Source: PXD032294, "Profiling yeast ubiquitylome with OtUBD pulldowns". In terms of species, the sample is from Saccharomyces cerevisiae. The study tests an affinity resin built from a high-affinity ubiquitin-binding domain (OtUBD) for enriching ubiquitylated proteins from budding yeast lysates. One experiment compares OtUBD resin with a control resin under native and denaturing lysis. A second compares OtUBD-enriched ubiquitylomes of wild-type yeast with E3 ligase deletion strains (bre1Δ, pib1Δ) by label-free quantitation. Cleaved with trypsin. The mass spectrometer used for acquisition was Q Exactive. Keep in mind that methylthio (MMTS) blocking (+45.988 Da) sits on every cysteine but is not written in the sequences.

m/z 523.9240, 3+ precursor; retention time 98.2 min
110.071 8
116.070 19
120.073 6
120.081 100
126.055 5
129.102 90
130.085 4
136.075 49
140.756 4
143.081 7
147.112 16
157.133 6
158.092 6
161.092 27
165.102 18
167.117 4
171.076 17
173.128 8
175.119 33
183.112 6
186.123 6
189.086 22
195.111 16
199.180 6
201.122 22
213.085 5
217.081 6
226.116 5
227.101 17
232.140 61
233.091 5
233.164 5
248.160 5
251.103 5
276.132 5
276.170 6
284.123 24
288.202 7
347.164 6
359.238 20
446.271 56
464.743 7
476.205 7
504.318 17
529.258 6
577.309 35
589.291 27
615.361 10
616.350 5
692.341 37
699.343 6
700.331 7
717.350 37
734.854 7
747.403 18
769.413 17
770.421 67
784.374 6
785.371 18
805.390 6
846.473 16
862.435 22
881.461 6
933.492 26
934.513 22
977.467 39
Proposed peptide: TSEFKDGLDMSAIR
Estimated confidence: 99%
Mods: none | Chemical formula: C66H108N18O24S | Calculated monoisotopic mass: 1568.7505 Da | Precursor mass error: -0.2 ppm | Share of listed intensity explained: 35% | Protein match: Serine/threonine-protein kinase KIN28 (KIN28, P06242) | Taxon: Saccharomyces cerevisiae | Neutral mass: 1568.750 Da | Residues whose order the peaks leave open: E3-K5, G7-L8
Assigned peaks: 120.081 [imm(F)]; 158.092 [y1-NH3]; 161.092 [a2]; 171.076 [b2-H2O]; 175.119 [y1]; 189.086 [b2]; 288.202 [y2]; 359.238 [y3]; 446.271 [y4]; 577.309 [y5]; 692.341 [y6]; 734.854 [y13++]; 862.435 [y8]; 977.467 [y9]